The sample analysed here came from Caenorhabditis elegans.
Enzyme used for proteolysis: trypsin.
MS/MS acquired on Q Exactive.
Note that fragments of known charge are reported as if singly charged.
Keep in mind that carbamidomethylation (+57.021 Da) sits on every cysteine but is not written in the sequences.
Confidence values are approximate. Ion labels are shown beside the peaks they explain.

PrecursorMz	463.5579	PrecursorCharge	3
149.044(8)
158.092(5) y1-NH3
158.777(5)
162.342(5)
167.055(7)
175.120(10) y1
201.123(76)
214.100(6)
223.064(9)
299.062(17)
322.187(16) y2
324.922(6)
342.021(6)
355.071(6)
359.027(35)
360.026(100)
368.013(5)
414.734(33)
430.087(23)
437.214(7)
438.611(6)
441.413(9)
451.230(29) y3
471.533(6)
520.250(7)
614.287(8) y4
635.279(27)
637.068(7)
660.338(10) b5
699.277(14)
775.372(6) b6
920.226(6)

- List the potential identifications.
  LREFNDYEFR
ID confidence: almost certain, 99%
Other contenders: nothing close